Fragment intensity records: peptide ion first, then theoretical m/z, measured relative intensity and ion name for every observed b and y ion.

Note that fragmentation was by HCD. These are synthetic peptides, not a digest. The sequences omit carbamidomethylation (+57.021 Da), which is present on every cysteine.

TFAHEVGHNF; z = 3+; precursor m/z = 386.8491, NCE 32
m/z: 166.086 | I: 999 (y1)
m/z: 249.123 | I: 460 (b2)
m/z: 280.129 | I: 426 (y2)
m/z: 417.188 | I: 418 (y3)
m/z: 420.193 | I: 683 (y7²⁺)
m/z: 455.712 | I: 840 (y8²⁺)
m/z: 457.219 | I: 252 (b4)
m/z: 474.210 | I: 748 (y4)
m/z: 529.246 | I: 318 (y9²⁺)
m/z: 573.278 | I: 527 (y5)
m/z: 702.321 | I: 789 (y6)
m/z: 839.379 | I: 268 (y7)

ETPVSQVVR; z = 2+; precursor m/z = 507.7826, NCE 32
m/z: 175.119 | I: 105 (y1)
m/z: 231.098 | I: 51 (b2)
m/z: 274.187 | I: 51 (y2)
m/z: 294.677 | I: 5 (y5²⁺)
m/z: 373.256 | I: 72 (y3)
m/z: 392.737 | I: 481 (y7²⁺)
m/z: 443.261 | I: 16 (y8²⁺)
m/z: 501.314 | I: 100 (y4)
m/z: 588.346 | I: 999 (y5)
m/z: 687.415 | I: 308 (y6)
m/z: 784.468 | I: 591 (y7)

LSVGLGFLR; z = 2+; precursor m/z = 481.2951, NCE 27
m/z: 175.119 | I: 37 (y1)
m/z: 201.123 | I: 320 (b2)
m/z: 288.203 | I: 23 (y2)
m/z: 300.192 | I: 9 (b3)
m/z: 303.192 | I: 34 (y5²⁺)
m/z: 331.703 | I: 4 (y6²⁺)
m/z: 357.213 | I: 82 (b4)
m/z: 381.237 | I: 116 (y7²⁺)
m/z: 424.753 | I: 10 (y8²⁺)
m/z: 435.271 | I: 51 (y3)
m/z: 470.297 | I: 18 (b5)
m/z: 492.293 | I: 487 (y4)
m/z: 527.319 | I: 1 (b6)
m/z: 605.377 | I: 183 (y5)
m/z: 662.398 | I: 999 (y6)
m/z: 674.387 | I: 2 (b7)
m/z: 761.467 | I: 531 (y7)
m/z: 848.499 | I: 336 (y8)

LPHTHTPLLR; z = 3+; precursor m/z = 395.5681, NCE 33
m/z: 175.119 | I: 557 (y1)
m/z: 211.144 | I: 182 (b2)
m/z: 249.674 | I: 277 (y4²⁺)
m/z: 288.203 | I: 227 (y2)
m/z: 293.658 | I: 34 (b5²⁺)
m/z: 300.197 | I: 27 (y5²⁺)
m/z: 348.203 | I: 22 (b3)
m/z: 401.287 | I: 263 (y3)
m/z: 419.251 | I: 36 (y7²⁺)
m/z: 449.251 | I: 24 (b4)
m/z: 487.780 | I: 136 (y8²⁺)
m/z: 498.340 | I: 999 (y4)
m/z: 536.307 | I: 70 (y9²⁺)
m/z: 586.310 | I: 59 (b5)
m/z: 599.388 | I: 185 (y5)
m/z: 736.446 | I: 232 (y6)
m/z: 837.494 | I: 228 (y7)

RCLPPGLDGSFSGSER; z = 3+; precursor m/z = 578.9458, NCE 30
m/z: 175.119 | I: 75 (y1)
m/z: 264.142 | I: 132 (b4²⁺)
m/z: 312.668 | I: 22 (b5²⁺)
m/z: 317.139 | I: 57 (b2)
m/z: 341.179 | I: 80 (b6²⁺)
m/z: 341.661 | I: 78 (y6²⁺)
m/z: 391.194 | I: 21 (y3)
m/z: 397.721 | I: 57 (b7²⁺)
m/z: 430.223 | I: 762 (b3)
m/z: 448.215 | I: 386 (y4)
m/z: 455.234 | I: 15 (b8²⁺)
m/z: 483.745 | I: 64 (b9²⁺)
m/z: 527.276 | I: 174 (b4)
m/z: 535.247 | I: 891 (y5)
m/z: 644.311 | I: 58 (b12²⁺)
m/z: 653.307 | I: 112 (y13²⁺)
m/z: 681.350 | I: 999 (b6)
m/z: 682.315 | I: 695 (y6)
m/z: 769.348 | I: 194 (y7)
m/z: 794.434 | I: 296 (b7)
m/z: 826.369 | I: 395 (y8)
m/z: 909.461 | I: 154 (b8)
m/z: 941.396 | I: 506 (y9)
m/z: 966.483 | I: 77 (b9)
m/z: 1053.515 | I: 104 (b10)
m/z: 1111.501 | I: 39 (y11)
m/z: 1208.554 | I: 18 (y12)

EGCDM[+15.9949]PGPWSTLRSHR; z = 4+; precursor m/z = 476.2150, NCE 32
m/z: 175.119 | I: 145 (y1)
m/z: 187.071 | I: 8 (b2)
m/z: 347.102 | I: 9 (b3)
m/z: 348.190 | I: 11 (y8³⁺)
m/z: 380.540 | I: 82 (y9³⁺)
m/z: 385.225 | I: 16 (y6²⁺)
m/z: 399.210 | I: 19 (y3)
m/z: 428.741 | I: 129 (y7²⁺)
m/z: 431.899 | I: 57 (y11³⁺)
m/z: 462.129 | I: 53 (b4)
m/z: 519.253 | I: 8 (y13³⁺)
m/z: 521.781 | I: 180 (y8²⁺)
m/z: 555.311 | I: 17 (y4)
m/z: 570.307 | I: 999 (y9²⁺)
m/z: 598.818 | I: 212 (y10²⁺)
m/z: 609.164 | I: 147 (b5)
m/z: 647.344 | I: 360 (y11²⁺)
m/z: 720.862 | I: 11 (y12²⁺)
m/z: 856.475 | I: 11 (y7)

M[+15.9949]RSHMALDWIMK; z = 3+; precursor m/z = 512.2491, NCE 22
m/z: 147.113 | I: 656 (y1)
m/z: 278.153 | I: 344 (y2)
m/z: 330.141 | I: 999 (b5²⁺)
m/z: 365.660 | I: 774 (b6²⁺)
m/z: 391.237 | I: 66 (y3)
m/z: 422.202 | I: 280 (b7²⁺)
m/z: 479.715 | I: 628 (b8²⁺)
m/z: 504.256 | I: 164 (y8²⁺)
m/z: 572.755 | I: 709 (b9²⁺)
m/z: 577.317 | I: 290 (y4)
m/z: 616.302 | I: 101 (y10²⁺)
m/z: 629.297 | I: 557 (b10²⁺)
m/z: 692.344 | I: 340 (y5)
m/z: 694.352 | I: 206 (y11²⁺)
m/z: 694.817 | I: 215 (b11²⁺)
m/z: 805.428 | I: 422 (y6)
m/z: 876.465 | I: 586 (y7)